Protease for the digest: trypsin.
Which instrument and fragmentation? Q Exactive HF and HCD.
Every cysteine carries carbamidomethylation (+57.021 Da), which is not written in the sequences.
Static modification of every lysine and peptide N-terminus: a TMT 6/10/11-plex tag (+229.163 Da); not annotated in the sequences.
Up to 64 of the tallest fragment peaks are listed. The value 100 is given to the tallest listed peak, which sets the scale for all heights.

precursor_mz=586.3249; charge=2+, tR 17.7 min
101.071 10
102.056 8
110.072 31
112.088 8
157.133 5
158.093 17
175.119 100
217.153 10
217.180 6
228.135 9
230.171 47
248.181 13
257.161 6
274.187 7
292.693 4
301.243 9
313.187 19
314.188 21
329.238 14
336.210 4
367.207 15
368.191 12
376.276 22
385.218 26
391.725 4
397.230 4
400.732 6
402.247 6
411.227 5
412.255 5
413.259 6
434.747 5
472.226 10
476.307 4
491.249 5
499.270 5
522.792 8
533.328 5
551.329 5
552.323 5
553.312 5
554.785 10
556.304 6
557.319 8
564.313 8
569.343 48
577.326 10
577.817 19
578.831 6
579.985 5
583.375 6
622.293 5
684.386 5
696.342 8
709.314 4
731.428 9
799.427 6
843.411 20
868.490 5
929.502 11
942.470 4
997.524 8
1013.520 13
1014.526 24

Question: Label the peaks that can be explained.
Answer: 102.056 imm(E), 110.072 imm(H), 112.088 imm(R-NH3), 158.093 y1-NH3, 175.119 y1, 230.171 tag ion, 301.243 a1, 329.238 b1, 434.747 b6^2, 476.307 b2, 499.270 b7^2, 533.328 b3, 577.817 parent-NH3^2, 622.293 y5-NH3, 696.342 y6, 731.428 b5, 843.411 y7, 868.490 b6, 997.524 b7

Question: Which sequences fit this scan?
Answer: VFGPTHER
Confidence: 0.99

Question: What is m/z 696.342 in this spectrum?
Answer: You are looking at y6 at m/z 696.342, which corresponds to the last 6 residues (GPTHER), charge 1+.

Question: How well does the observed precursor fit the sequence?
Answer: +0.3 ppm, based on a calculated m/z of 586.3247.